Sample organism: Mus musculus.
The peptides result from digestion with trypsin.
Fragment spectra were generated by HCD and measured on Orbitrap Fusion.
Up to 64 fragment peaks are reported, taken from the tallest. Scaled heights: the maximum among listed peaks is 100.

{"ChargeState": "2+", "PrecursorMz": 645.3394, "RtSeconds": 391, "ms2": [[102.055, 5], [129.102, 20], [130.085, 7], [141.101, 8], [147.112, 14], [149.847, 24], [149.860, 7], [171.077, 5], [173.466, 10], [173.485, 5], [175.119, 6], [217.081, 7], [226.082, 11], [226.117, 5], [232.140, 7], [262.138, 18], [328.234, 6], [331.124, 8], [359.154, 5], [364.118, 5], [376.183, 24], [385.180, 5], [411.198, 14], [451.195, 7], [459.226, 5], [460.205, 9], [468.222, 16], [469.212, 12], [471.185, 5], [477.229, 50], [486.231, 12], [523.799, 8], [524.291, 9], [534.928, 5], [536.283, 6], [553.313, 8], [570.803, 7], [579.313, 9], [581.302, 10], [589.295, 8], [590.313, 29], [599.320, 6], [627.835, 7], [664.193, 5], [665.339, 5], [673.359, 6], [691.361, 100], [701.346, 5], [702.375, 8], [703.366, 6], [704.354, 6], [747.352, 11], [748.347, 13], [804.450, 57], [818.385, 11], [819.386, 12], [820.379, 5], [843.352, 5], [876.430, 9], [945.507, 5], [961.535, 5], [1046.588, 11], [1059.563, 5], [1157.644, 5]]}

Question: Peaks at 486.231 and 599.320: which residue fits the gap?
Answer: The residue matching the gap of 113.089 is leucine or isoleucine (L/I), residue mass 113.084.

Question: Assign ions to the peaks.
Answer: 147.112: y1, 262.138: y2, 376.183: y3, 477.229: y4, 590.313: y5, 691.361: y6, 804.450: y7, 1046.588: y8, 523.799: y8^2, 486.231: b3, 599.320: b4, 129.102: y1-H2O, 130.085: y1-NH3, 359.154: y3-NH3, 459.226: y4-H2O, 460.205: y4-NH3, 673.359: y6-H2O, 226.082: b2-H2O, 468.222: b3-H2O, 469.212: b3-NH3, 581.302: b4-H2O, 102.055: a1, 331.124: internal-TND

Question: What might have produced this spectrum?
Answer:
1. ENK[+114.0429]ITITNDK 99%

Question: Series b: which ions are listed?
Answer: b3 and b4.

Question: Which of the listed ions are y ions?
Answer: y1, y2, y3, y4, y5, y6, y7 and y8.

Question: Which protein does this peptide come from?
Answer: Heat shock cognate 71 kDa protein (Hspa8, P63017), residues 498 to 507; number of other genes with the same peptide: 2.